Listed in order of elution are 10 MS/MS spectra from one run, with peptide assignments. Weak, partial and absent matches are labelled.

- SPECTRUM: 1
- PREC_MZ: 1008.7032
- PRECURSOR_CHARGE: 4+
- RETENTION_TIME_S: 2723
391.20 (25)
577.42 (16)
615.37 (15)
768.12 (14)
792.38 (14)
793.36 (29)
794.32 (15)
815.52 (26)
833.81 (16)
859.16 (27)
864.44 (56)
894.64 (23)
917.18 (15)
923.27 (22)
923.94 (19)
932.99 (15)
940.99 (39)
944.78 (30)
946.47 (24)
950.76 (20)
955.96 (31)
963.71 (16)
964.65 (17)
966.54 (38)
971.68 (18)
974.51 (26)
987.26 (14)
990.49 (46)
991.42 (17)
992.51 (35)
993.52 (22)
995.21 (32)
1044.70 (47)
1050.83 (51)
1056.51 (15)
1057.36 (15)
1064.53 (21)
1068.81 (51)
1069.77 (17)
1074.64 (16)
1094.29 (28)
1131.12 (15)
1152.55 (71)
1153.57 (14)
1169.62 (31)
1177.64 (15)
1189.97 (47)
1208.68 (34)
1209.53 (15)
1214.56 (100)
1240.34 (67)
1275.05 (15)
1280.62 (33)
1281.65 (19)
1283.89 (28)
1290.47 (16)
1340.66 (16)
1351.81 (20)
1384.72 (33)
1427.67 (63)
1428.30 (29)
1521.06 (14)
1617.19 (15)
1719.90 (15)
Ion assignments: 391.20 [y3]; 577.42 [y5]; 793.36 [y7]; 864.44 [y8]; 992.51 [y9]; 1177.64 [y11]; 1351.81 [y13]; 1131.12 [y21^2]; 792.38 [b17^2]; 950.76 [b20^2]; 1189.97 [b24^2]; 1240.34 [b25^2]; 1283.89 [b26^2]; 894.64 [b27^3]; 1384.72 [b28^2]; 1428.30 [b29^2]; 990.49 [b30^3]; 1521.06 [b31^2]; 1152.55 [b35^3]; 1214.56 [b37^3]; 974.51 [y9-H2O]; 794.32 [y7+i]; 993.52 [y9+i]
Potential peptides: {"KSGSTGFGTSVNTSSNATSKDESFTSN(deam)SSNAQATDSVSER": 0.20, "KSGSTGFGTSVN(deam)TSSNATSKDESFTSNSSNAQATDSVSER": 0.15, "KSGSTGFGTSVNTSSN(deam)ATSKDESFTSNSSNAQATDSVSER": 0.10, "KSGSTGFGTSVNTSSNATSKDESFTSNSSNAQ(deam)ATDSVSER": 0.10}
Observed mass: 4030.784 Da

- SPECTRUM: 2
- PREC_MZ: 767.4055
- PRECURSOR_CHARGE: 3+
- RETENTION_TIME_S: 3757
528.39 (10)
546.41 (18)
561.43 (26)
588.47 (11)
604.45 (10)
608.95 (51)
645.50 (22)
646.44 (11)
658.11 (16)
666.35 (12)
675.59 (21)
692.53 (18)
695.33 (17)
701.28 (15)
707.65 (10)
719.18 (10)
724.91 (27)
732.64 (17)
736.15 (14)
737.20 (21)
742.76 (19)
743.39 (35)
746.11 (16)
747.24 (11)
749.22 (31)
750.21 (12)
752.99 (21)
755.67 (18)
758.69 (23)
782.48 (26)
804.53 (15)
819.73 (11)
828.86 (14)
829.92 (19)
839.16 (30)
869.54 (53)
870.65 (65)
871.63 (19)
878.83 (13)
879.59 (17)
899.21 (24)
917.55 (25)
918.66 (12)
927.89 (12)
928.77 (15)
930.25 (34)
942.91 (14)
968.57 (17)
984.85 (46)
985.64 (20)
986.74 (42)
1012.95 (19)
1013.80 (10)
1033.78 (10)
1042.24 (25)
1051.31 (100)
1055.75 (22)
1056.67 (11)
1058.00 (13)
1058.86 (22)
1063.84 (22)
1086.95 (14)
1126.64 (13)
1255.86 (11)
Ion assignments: 546.41 [y4]; 645.50 [y5]; 782.48 [y6]; 869.54 [y7]; 968.57 [y8]; 1055.75 [y9]; 1126.64 [y10]; 692.53 [y12^2]; 749.22 [y13^2]; 870.65 [y15^2]; 984.85 [y17^2]; 561.43 [b4]; 804.53 [b6]; 917.55 [b7]; 1063.84 [b18^2]; 528.39 [y9^2 or y4-H2O]; 646.44 [y5+i]; 918.66 [b7+i]; 1056.67 [y9+i]
Potential peptides: {"(cam)-KFIDNELKEASVSHVEIER": 0.45, "K(cam)FIDNELKEASVSHVEIER": 0.25}
Observed mass: 2299.195 Da

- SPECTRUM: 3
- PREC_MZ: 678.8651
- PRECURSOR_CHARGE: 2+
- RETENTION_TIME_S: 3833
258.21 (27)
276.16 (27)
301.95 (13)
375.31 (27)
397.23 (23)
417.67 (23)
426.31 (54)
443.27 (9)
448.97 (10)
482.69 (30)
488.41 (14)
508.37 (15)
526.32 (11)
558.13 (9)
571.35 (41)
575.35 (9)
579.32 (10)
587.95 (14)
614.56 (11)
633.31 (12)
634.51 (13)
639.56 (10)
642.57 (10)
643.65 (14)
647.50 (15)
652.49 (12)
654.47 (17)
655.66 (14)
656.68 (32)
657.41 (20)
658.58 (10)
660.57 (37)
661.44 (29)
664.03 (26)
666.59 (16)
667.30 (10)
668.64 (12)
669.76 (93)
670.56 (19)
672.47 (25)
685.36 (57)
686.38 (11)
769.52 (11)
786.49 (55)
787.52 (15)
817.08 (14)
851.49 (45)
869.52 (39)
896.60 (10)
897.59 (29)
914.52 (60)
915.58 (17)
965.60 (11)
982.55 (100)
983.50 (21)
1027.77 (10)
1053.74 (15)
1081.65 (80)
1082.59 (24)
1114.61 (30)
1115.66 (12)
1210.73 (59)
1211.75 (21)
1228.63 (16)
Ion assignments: 276.16 [y2]; 375.31 [y3]; 488.41 [y4]; 575.35 [y5]; 672.47 [y6]; 786.49 [y7]; 914.52 [y8]; 1027.77 [y9]; 443.27 [b4]; 571.35 [b5]; 685.36 [b6]; 869.52 [b8]; 982.55 [b9]; 1081.65 [b10]; 1210.73 [b11]; 258.21 [y2-H2O]; 654.47 [y6-H2O]; 667.30 [b6-H2O]; 851.49 [b8-H2O]; 965.60 [b9-NH3]; 657.41 [a6]; 669.76 [precursor-H2O^2]; 686.38 [b6+i]; 787.52 [y7+i]; 915.58 [y8+i]; 983.50 [b9+i]; 1082.59 [b10+i]; 1211.75 [b11+i]
Potential peptides: {"M(ox)LS(-h2o)IQNPSLVEK": 0.65}
Observed mass: 1355.716 Da

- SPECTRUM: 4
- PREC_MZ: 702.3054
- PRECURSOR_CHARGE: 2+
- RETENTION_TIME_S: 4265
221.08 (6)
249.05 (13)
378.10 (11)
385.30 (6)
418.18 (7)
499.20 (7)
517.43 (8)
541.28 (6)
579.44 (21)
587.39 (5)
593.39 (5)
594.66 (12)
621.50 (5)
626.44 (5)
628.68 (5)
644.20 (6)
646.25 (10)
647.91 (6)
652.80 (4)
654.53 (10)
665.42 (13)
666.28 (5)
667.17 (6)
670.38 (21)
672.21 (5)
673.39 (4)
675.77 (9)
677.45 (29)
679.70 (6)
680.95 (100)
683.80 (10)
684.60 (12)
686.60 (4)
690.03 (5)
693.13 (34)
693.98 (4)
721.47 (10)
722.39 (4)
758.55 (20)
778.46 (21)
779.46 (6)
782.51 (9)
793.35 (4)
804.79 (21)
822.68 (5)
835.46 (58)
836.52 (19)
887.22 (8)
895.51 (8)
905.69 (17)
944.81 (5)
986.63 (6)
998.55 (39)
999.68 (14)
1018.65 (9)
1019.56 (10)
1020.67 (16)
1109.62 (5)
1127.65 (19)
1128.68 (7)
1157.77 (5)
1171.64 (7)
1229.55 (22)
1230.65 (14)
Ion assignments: 517.43 [y4]; 721.47 [y6]; 778.46 [y7]; 835.46 [y8]; 998.55 [y9]; 1109.62 [y10]; 1229.55 [b11]; 378.10 [a3]; 541.28 [a4]; 693.13 [precursor-H2O^2]; 779.46 [y7+i]; 836.52 [y8+i]; 999.68 [y9+i]; 1230.65 [b11+i]
Potential peptides: {"M(ox)FE(-h2o)YGGGFVQDR": 0.85}
Formula: C63H86N16O19S
Observed mass: 1402.596 Da

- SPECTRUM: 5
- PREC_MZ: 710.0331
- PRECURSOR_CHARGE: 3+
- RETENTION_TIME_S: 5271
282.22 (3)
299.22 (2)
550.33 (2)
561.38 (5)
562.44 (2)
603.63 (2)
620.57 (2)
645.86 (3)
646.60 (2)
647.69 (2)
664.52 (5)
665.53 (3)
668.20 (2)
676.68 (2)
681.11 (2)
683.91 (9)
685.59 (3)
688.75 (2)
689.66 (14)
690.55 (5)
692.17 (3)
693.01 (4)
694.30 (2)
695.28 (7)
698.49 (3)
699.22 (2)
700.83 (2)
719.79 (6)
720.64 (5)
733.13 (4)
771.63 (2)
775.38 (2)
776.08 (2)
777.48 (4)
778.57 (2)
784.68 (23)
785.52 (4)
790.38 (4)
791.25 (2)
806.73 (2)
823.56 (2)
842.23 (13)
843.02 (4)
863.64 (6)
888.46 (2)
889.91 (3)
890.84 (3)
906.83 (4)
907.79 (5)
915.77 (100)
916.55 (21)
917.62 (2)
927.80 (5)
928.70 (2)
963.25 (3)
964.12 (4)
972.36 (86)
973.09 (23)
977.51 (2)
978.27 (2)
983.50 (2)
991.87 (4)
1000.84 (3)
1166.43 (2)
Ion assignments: 550.33 [y4]; 664.52 [y5]; 777.48 [y6]; 784.68 [y12^2]; 842.23 [y13^2]; 915.77 [y14^2]; 972.36 [y15^2]; 299.22 [b2]; 561.38 [b4]; 733.13 [b11^2]; 863.64 [b13^2]; 927.80 [b14^2]; 562.44 [b4+i]; 778.57 [y6+i]
Potential peptides: {"(cam)-KLFDEFRETQINFQQK": 0.50, "K(cam)LFDEFRETQINFQQK": 0.25}
Observed mass: 2127.077 Da

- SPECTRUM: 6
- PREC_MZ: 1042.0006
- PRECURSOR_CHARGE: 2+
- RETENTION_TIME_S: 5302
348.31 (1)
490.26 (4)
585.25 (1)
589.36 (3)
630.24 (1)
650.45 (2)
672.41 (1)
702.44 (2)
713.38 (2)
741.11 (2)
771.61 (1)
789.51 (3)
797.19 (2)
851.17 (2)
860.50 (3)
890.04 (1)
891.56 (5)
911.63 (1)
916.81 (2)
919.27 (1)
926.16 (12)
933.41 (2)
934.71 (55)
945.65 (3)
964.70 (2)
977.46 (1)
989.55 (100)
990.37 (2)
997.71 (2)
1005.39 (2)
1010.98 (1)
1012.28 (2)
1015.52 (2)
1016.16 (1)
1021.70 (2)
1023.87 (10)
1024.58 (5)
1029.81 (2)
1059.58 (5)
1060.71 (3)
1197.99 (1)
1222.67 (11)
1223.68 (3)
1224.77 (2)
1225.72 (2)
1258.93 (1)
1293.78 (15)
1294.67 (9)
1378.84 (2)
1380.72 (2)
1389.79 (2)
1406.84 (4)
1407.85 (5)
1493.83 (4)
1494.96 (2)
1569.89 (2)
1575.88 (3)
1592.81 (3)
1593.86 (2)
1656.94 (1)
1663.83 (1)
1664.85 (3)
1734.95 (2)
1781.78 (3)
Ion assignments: 348.31 [y3]; 490.26 [y5]; 589.36 [y6]; 945.65 [y9]; 1059.58 [y10]; 1222.67 [y11]; 1293.78 [y12]; 1406.84 [y13]; 934.71 [y17^2]; 789.51 [b7]; 860.50 [b8]; 1380.72 [b12]; 1493.83 [b13]; 1592.81 [b14]; 1734.95 [b16]; 1575.88 [b14-NH3]; 1060.71 [y10+i]; 1223.68 [y11+i]; 1294.67 [y12+i]; 1494.96 [b13+i]; 1593.86 [b14+i]
Potential peptides: {"DVPNSYIAYNDQIVAANSK as its M+1 isotope": 0.90}
Formula: C91H140N24O32
Observed mass: 2081.987 Da (M+1 peak)

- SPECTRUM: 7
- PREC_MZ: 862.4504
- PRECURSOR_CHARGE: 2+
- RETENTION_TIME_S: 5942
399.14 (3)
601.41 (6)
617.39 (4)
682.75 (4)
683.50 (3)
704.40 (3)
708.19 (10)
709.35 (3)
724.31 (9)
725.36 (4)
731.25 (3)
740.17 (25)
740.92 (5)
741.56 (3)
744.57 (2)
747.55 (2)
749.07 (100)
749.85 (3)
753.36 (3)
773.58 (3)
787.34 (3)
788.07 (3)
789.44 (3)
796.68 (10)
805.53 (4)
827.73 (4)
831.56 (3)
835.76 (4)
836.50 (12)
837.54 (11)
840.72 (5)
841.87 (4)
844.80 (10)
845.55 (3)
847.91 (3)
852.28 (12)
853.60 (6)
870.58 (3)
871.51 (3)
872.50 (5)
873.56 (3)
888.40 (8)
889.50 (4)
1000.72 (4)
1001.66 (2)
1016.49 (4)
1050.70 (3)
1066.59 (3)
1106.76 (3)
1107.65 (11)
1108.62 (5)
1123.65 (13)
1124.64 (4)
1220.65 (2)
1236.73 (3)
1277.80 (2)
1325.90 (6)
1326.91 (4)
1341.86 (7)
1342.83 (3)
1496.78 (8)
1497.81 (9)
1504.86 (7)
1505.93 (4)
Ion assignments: 724.31 [y6]; 852.28 [y7]; 1066.59 [y9]; 1123.65 [y10]; 1236.73 [y11]; 1496.78 [y13]; 749.07 [y13^2]; 805.53 [y14^2]; 601.41 [b5]; 872.50 [b8]; 1000.72 [b9]; 1341.86 [b12]; 1504.86 [b13]; 740.17 [y13-H2O^2]; 796.68 [b14^2 or y14-H2O^2]; 853.60 [precursor-H2O^2]; 725.36 [y6+i]; 873.56 [b8+i]; 1001.66 [b9+i]; 1124.64 [y10+i]; 1342.83 [b12+i]; 1497.81 [y13+i]; 1505.93 [b13+i]
Potential peptides: {"NLPYIGTLKP(ox)EVYSN": 0.45, "NLP(ox)YIGTLKPEVYSN": 0.10}
Observed mass: 1722.886 Da

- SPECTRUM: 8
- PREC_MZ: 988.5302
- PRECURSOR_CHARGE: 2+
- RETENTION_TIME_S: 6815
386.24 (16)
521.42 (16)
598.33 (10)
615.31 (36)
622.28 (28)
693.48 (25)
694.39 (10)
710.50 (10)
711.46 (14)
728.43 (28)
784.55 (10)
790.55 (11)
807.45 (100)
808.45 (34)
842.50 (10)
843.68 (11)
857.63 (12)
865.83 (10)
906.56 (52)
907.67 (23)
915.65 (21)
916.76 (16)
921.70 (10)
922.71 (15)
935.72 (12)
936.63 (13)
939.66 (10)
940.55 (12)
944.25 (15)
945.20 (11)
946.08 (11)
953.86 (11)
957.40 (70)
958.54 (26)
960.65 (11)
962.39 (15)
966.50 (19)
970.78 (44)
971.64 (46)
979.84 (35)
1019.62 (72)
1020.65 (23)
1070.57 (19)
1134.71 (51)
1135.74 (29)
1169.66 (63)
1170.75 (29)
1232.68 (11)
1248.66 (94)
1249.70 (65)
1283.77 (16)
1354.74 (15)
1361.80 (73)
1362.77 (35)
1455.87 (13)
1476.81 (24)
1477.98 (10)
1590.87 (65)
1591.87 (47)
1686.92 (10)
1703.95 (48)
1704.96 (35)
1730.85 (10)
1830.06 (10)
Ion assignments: 521.42 [y4]; 622.28 [y5]; 693.48 [y6]; 807.45 [y7]; 906.56 [y8]; 1019.62 [y9]; 1134.71 [y10]; 1248.66 [y11]; 1361.80 [y12]; 1476.81 [y13]; 1590.87 [y14]; 1703.95 [y15]; 386.24 [b3]; 615.31 [b5]; 728.43 [b6]; 842.50 [b7]; 957.40 [b8]; 1070.57 [b9]; 1169.66 [b10]; 1283.77 [b11]; 1354.74 [b12]; 1455.87 [b13]; 1730.85 [b15]; 1830.06 [b16]; 915.65 [b16^2]; 1686.92 [y15-NH3]; 598.33 [b5-NH3]; 710.50 [b6-H2O]; 711.46 [b6-NH3]; 940.55 [b8-NH3]; 979.84 [precursor-H2O^2]; 694.39 [y6+i]; 808.45 [y7+i]; 907.67 [y8+i]; 958.54 [b8+i]; 1020.65 [y9+i]; 1135.74 [y10+i]; 1170.75 [b10+i]; 1249.70 [y11+i]; 1362.77 [y12+i]; 1477.98 [y13+i]; 1591.87 [y14+i]; 1704.96 [y15+i]
Potential peptides: {"(cam)-SKINDINDLVNATFQVK": 0.70}
Observed mass: 1975.046 Da

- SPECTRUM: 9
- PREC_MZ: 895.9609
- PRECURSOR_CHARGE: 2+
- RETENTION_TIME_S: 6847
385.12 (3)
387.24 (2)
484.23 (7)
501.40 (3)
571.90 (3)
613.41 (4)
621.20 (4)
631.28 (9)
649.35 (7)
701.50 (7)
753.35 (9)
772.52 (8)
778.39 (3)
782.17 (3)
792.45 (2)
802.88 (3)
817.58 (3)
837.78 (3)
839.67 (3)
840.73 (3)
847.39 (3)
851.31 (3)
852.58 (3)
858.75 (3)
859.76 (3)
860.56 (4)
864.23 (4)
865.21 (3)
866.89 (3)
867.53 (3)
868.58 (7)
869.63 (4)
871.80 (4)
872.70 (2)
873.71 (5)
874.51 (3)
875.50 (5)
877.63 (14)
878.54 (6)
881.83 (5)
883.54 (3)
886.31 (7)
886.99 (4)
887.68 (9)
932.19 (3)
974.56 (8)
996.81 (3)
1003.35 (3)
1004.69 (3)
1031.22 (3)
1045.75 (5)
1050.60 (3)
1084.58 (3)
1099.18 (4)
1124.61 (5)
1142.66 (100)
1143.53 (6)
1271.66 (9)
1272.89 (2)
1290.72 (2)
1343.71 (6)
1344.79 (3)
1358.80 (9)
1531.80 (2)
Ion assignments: 501.40 [y5]; 701.50 [y7]; 772.52 [y8]; 974.56 [y10]; 1045.75 [y11]; 1142.66 [y12]; 571.90 [y12^2]; 1271.66 [y13]; 1358.80 [y14]; 753.35 [y15^2]; 649.35 [b6]; 1290.72 [b13]; 1531.80 [b16]; 1124.61 [y12-H2O]; 631.28 [b6-H2O]; 1343.71 [b14-H2O]; 886.99 [precursor-H2O^2]; 1143.53 [y12+i]; 1344.79 [b14-H2O+i]
Potential peptides: {"EGVFSEPASN(deam)ASIAGLIK": 0.98}
Formula: C79H127N19O28
Observed mass: 1789.907 Da

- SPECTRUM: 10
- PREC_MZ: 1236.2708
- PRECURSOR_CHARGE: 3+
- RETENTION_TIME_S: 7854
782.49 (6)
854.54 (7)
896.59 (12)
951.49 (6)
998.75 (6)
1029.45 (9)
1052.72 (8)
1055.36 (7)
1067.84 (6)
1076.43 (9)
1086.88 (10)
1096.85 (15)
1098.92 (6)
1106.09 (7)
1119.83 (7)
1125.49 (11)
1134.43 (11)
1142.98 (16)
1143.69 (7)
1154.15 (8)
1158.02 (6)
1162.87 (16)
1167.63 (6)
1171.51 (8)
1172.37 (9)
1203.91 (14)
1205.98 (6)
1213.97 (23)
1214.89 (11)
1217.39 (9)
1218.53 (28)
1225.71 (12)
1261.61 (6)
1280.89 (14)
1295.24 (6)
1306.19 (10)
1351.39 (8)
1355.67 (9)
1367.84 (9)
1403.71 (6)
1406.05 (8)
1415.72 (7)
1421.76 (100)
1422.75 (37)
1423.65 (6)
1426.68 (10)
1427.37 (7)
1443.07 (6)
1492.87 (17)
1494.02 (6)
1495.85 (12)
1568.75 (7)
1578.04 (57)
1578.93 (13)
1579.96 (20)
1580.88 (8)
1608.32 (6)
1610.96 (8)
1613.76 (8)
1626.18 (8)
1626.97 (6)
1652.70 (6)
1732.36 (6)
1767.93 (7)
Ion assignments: 896.59 [y8]; 1225.71 [y11]; 1421.76 [y13]; 1492.87 [y14]; 1579.96 [y15]; 1767.93 [y17]; 1106.09 [y21^2]; 1213.97 [y24^2]; 1426.68 [y28^2]; 854.54 [b8]; 1096.85 [b10]; 1167.63 [b11]; 1280.89 [b12]; 1367.84 [b13]; 1495.85 [b15]; 1610.96 [b16]; 1406.05 [b28^2]; 1403.71 [y13-H2O]; 1134.43 [b23-H2O^2]; 1422.75 [y13+i]; 1494.02 [y14+i]; 1580.88 [y15+i]
Potential peptides: {"NVKDNAIVLEAISGADVNDSTSAPVDDVDFTSEIGK as its M+1 isotope": 0.75, "NVKDNAIVLEAISGADVN(deam)DSTSAPVDDVDFTSEIGK": 0.10}
Observed mass: 3705.791 Da (M+1 peak)

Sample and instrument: This one is from Staphylococcus aureus subsp. aureus str. Newman. Cleaved with trypsin. For these spectra the fragmentation method was CID. Fragment m/z values are accurate only to about 0.5.